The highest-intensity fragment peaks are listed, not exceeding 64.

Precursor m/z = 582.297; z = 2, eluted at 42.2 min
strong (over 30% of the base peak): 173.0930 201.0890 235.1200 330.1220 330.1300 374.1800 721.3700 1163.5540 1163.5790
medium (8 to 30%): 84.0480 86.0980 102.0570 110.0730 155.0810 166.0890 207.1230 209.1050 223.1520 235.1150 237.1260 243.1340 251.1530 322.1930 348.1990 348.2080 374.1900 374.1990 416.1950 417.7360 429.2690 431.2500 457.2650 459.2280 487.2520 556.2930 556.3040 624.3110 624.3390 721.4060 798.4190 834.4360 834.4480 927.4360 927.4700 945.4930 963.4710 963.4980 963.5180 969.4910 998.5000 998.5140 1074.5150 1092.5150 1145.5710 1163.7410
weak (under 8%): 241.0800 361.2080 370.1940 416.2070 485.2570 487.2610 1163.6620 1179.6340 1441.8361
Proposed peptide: AEELPHIHAF
Assignment confidence: very strong
Modifications: none
Matched intensity: 54%
Bond coverage: 7 of 9
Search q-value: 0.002
Protein: BolA-like protein 2 (BOLA2, Q9H3K6)
Location: 61-70
Measured neutral mass: 1162.579 Da
Assigned peaks: 86.0980: immonium L/I, 110.0730: immonium H, 166.0890: y1, 173.0930: a2, 201.0890: b2, 207.1230: int. PH-28, 209.1050: int. HA, 235.1200: int. PH, 237.1260: y2, 243.1340: int. EL, 330.1300: b3, 374.1800: y3, 417.7360: y7^2+, 487.2610: y4, 721.3700: y6, 834.4480: y7, 927.4700: b8, 945.4930: y8-18, 963.4980: y8, 998.5000: b9, 1163.5790: p

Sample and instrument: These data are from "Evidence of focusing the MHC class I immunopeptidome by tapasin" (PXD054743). The sample comes from Homo sapiens. Recorded for this sample: strain: LCL 721.220; material: B-lymphoblast cell line; genotype: HLA-B*44:05 with tapasin; extract: MHC class I immunoaffinity purified peptides, acid eluted; fraction: 1. Peptides analyzed as is, no protease digest. The instrument used was TripleTOF 5600.